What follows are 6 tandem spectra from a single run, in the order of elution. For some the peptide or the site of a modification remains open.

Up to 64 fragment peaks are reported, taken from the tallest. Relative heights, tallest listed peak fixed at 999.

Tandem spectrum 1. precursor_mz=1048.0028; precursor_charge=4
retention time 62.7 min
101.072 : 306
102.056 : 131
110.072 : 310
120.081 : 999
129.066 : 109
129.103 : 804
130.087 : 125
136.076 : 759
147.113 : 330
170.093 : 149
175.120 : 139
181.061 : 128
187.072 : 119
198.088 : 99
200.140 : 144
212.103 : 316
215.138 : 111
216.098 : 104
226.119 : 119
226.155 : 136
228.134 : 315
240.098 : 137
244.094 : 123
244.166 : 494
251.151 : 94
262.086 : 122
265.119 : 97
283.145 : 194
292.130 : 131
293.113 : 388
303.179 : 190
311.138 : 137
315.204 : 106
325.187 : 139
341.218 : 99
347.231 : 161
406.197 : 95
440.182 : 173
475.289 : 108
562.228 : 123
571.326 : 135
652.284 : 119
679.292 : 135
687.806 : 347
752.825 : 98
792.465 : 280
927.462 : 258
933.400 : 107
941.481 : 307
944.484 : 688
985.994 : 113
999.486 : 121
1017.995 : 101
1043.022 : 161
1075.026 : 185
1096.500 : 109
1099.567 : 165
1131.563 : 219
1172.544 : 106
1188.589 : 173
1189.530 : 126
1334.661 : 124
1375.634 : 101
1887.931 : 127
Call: ADNNFNKEQQNAFYEILNM(ox)PNLNEEQRN(deam)GFIQSLK as its M+1 isotope 75%; else ADNNFNKEQQNAFYEILNM(ox)PN(deam)LNEEQRNGFIQSLK as its M+1 isotope 10%; else ADNNFNKEQQNAFYEILNM(ox)PNLN(deam)EEQRNGFIQSLK as its M+1 isotope 5%
Identified fragments for the first candidate: immonium Q at 101.07, immonium E at 102.06, immonium F at 120.08, y1-H2O at 129.10, y1-NH3 at 130.09, immonium Y at 136.08, y1 at 147.11, b2 at 187.07, internal QS-H2O at 198.09, internal LN-CO at 200.14, internal PN at 212.10, internal QS at 216.10, internal LN at 228.13, internal NE at 244.09, internal NM(ox) at 262.09, internal YE-CO at 265.12, internal FY-CO at 283.15, internal YE at 293.11, internal FY at 311.14, internal PNL at 325.19, internal ILN at 341.22, y3 at 347.23, internal YEI at 406.20, internal FYE at 440.18, y4 at 475.29, b5 at 562.23, b11^2+ at 652.28, b12-NH3^2+ at 679.29, b12^2+ at 687.81, b13-NH3^2+ at 752.83, y7 at 792.47, b8 at 933.40, y16^2+ at 944.48, y17^2+ at 1018.00, y18-CH4SO^2+ at 1043.02, y18^2+ at 1075.03, y19-CH4SO^2+ at 1099.57, y19^2+ at 1131.56, b10 at 1189.53, y33^3+ at 1334.66, y16 at 1887.93

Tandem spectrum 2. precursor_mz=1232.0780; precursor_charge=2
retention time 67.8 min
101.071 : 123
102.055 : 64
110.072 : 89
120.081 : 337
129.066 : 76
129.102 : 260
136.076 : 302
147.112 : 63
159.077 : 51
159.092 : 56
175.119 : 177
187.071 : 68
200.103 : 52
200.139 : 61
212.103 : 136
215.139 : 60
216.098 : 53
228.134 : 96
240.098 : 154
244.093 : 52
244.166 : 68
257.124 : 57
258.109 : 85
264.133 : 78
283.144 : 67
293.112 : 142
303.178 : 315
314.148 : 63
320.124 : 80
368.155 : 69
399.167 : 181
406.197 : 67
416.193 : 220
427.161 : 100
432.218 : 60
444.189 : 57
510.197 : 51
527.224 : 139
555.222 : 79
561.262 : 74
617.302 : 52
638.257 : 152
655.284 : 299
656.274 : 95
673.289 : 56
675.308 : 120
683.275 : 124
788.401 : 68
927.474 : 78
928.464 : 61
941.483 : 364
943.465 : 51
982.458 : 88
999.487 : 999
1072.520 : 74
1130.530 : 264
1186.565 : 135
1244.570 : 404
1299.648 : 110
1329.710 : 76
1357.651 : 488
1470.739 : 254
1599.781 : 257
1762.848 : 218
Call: EQQN(-nh3)AFYEILNMPNLNEEQR 70%
Identified fragments: immonium Q at 101.07, a1 at 102.06, immonium F at 120.08, immonium Y at 136.08, y1 at 175.12, internal LN-CO at 200.14, internal PN at 212.10, internal NE-CO at 216.10, internal LN at 228.13, b2-H2O at 240.10, internal NE at 244.09, internal QQ at 257.12, b2 at 258.11, internal YE at 293.11, y2 at 303.18, b3-H2O at 368.16, internal YEI at 406.20, y3 at 432.22, internal QN(-nh3)AF at 444.19, y4 at 561.26, y5 at 675.31, b6-H2O at 683.28, y8-NH3 at 982.46, y8 at 999.49, y9 at 1130.53, y10 at 1244.57, y11 at 1357.65, y12 at 1470.74, y13 at 1599.78, y14 at 1762.85

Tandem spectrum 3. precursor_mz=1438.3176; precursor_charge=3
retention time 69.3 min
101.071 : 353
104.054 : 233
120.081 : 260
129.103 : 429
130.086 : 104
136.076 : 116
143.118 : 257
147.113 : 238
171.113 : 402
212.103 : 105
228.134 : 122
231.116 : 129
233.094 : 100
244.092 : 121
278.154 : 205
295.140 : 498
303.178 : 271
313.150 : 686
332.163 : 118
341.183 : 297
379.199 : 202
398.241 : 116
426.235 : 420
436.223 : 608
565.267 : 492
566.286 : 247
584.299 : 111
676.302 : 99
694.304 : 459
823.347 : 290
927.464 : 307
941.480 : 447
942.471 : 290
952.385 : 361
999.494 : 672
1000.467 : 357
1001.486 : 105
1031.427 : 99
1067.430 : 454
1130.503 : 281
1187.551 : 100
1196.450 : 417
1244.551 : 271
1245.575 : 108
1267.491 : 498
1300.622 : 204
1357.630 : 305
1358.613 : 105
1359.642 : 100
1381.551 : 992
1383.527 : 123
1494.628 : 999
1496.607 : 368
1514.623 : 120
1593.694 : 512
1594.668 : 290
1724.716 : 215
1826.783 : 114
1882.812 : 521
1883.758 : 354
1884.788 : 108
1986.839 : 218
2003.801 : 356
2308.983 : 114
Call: VASTMTDGANTMIEHDDTLPSQLGTMVINAEDEEEEGTMK as its M+2 isotope 65%; else VASTMTDGAN(deam)TMIEHDDTLPSQLGTMVINAEDEEEEGTMK as its M+1 isotope 25%
The extra dalton could be deamidation or an isotope peak.
Identified fragments for the first candidate: immonium Q at 101.07, immonium M at 104.05, y1-H2O at 129.10, y1-NH3 at 130.09, a2 at 143.12, y1 at 147.11, b2 at 171.11, internal IN at 228.13, internal MV at 231.12, internal TM at 233.09, internal DGA at 244.09, y2 at 278.15, internal PSQ-H2O at 295.14, internal PSQ at 313.15, internal TMV at 332.16, b4-H2O at 341.18, y3 at 379.20, internal VINA at 398.24, internal LPSQ at 426.24, y4 at 436.22, y5 at 565.27, y6-H2O at 676.30, y6 at 694.30, y7 at 823.35, y8 at 952.39, b11-H2O at 1031.43, y9 at 1067.43, y10 at 1196.45, y11 at 1267.49, y12 at 1381.55, y13 at 1494.63, y14 at 1593.69, y15 at 1724.72, y17 at 1882.81, b19-NH3 at 1986.84

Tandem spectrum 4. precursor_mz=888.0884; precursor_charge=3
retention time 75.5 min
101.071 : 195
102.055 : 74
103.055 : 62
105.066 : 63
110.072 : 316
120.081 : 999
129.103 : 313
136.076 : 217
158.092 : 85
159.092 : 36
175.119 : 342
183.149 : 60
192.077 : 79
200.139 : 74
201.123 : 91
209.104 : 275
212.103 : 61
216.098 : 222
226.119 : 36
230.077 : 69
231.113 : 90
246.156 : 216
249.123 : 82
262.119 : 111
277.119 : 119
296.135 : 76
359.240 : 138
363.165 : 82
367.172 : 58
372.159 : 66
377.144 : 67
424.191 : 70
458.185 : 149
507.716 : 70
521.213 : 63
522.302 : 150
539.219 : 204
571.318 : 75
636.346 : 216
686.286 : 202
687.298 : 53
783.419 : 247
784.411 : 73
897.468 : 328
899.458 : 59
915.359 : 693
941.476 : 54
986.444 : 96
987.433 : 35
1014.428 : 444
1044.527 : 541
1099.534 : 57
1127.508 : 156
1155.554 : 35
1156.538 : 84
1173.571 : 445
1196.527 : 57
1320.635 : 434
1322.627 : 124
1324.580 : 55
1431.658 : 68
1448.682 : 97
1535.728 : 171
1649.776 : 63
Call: AHSAGDFGGDVLSQFEFNFNYLAR 99%
Error: +7.0 ppm; Residues the ladder does not order: A1-H2, G9-D10
Identified fragments: immonium Q at 101.07, immonium E at 102.06, immonium H at 110.07, immonium F at 120.08, immonium Y at 136.08, y1-NH3 at 158.09, y1 at 175.12, internal LS at 201.12, b2 at 209.10, internal SQ at 216.10, internal GGD at 230.08, y2 at 246.16, internal FE-CO at 249.12, internal FN at 262.12, internal FE at 277.12, b3 at 296.14, y3 at 359.24, internal SQF at 363.17, b4 at 367.17, b8^2+ at 372.16, internal GDFG at 377.14, b5 at 424.19, b10^2+ at 458.19, b11^2+ at 507.72, b6-H2O at 521.21, y4 at 522.30, b6 at 539.22, y5 at 636.35, b7 at 686.29, y6 at 783.42, y7 at 897.47, b10 at 915.36, b11 at 1014.43, y8 at 1044.53, b12 at 1127.51, y9-H2O at 1155.55, y9-NH3 at 1156.54, y9 at 1173.57, b13-H2O at 1196.53, y10 at 1320.64, b14-H2O at 1324.58, y11-NH3 at 1431.66, y11 at 1448.68, y12 at 1535.73

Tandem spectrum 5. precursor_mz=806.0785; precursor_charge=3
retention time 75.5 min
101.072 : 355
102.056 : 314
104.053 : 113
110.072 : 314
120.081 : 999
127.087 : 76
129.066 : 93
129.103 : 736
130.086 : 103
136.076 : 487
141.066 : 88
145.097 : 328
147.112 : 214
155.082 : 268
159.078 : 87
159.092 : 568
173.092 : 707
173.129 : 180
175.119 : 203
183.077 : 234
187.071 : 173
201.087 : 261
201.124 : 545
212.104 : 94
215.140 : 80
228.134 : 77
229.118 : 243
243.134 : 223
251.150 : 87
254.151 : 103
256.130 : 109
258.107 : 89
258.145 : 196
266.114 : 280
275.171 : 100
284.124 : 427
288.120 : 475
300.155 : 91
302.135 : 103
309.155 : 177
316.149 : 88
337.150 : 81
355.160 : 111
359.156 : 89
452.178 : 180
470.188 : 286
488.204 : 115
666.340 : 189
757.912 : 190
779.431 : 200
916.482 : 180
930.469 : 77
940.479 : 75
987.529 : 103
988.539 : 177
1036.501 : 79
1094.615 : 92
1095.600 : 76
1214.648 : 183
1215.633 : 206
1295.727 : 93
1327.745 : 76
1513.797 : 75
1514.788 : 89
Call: EATADISDVWLNLAHIYVEQK as its M+1 isotope 65%; else EATADISDVWLN(deam)LAHIYVEQK 20%
The extra dalton could be deamidation or an isotope peak.
Identified fragments for the first candidate: immonium Q at 101.07, a1 at 102.06, immonium H at 110.07, y1-H2O at 129.10, y1-NH3 at 130.09, immonium Y at 136.08, y1 at 147.11, internal AD-CO at 159.08, immonium W at 159.09, a2 at 173.09, internal IS-CO at 173.13, b2-H2O at 183.08, internal AD at 187.07, b2 at 201.09, internal IS at 201.12, internal LN at 228.13, internal DI at 229.12, internal HI at 251.15, internal EQ at 258.11, y2-NH3 at 258.15, y2 at 275.17, b3-H2O at 284.12, internal TAD at 288.12, internal ADI at 300.16, b3 at 302.14, internal DIS at 316.15, b4-H2O at 355.16, internal ATAD at 359.16, b5-H2O at 470.19, b5 at 488.20, y5 at 666.34, y6 at 779.43, y7 at 916.48, y8 at 987.53, y8 isotope at 988.54, y10 at 1214.65, y11 at 1327.75, y12 at 1513.80, y12 isotope at 1514.79

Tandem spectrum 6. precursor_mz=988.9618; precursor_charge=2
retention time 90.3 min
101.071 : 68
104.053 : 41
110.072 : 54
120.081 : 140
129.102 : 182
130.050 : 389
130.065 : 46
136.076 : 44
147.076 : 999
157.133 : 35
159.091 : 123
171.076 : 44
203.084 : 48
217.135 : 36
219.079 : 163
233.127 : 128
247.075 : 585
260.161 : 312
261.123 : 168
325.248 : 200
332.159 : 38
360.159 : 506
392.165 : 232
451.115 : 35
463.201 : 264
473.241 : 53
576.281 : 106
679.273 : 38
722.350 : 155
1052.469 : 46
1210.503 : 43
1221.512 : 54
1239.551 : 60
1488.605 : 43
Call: DMLLSGSSFNWPYM(ox)AIQ as its M+1 isotope 45%; else DMLLSGSSFNW(ox)PYMAIQ as its M+1 isotope 10%; else DMLLSGSSFNWP(ox)YMAIQ as its M+1 isotope 5%
Localization is not certain.
Identified fragments for the first candidate: immonium Q at 101.07, immonium M at 104.05, immonium F at 120.08, y1-NH3 at 130.05, immonium Y at 136.08, y1 at 147.08, immonium W at 159.09, a2 at 219.08, internal PY-CO at 233.13, b2 at 247.08, y2 at 260.16, internal PY at 261.12, b3 at 360.16, b4 at 473.24, b10 at 1052.47

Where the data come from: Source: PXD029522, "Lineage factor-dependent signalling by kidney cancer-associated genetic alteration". Sample: Homo sapiens. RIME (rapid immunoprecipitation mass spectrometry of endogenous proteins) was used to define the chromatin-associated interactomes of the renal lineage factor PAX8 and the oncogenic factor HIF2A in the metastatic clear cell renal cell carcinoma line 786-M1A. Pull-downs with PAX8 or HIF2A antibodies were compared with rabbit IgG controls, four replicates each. Sample conditions: material: cells; health: clear cell renal cell carcinoma; treatment: anti-PAX8 pull-down. Protease used: trypsin. MS instrument: Q Exactive | fragmentation: HCD.